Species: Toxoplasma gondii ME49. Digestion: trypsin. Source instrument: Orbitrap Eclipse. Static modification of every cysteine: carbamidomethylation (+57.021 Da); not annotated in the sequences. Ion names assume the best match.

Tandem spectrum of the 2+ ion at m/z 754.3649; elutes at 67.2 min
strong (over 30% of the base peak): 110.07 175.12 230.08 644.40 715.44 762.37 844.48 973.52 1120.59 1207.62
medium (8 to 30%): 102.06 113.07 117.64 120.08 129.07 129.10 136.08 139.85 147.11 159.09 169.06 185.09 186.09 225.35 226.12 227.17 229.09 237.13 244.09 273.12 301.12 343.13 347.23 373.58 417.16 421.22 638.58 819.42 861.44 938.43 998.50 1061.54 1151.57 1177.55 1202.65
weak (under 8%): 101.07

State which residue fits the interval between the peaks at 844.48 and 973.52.
The difference is 129.04, which corresponds to glutamate (E), residue mass 129.04.

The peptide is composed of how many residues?
Residue count: 15.

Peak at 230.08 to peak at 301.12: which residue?
Spacing 71.04 -> alanine (A), residue mass 71.04.

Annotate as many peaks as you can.
147.11: y1, 347.23: y3, 644.40: y6, 715.44: y7, 844.48: y8, 973.52: y9, 1120.59: y10, 1207.62: y11, 230.08: b3, 301.12: b4, 129.10: y1-H2O, 273.12: a4, 185.09: PS internal, 244.09: GDA internal, 102.06: E immonium, 120.08: F immonium

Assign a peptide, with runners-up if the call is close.
GGDASFEEAPSLSLK
Match confidence: 99%

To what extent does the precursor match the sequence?
From the calculated m/z, 754.3674, an error of -3.3 ppm follows.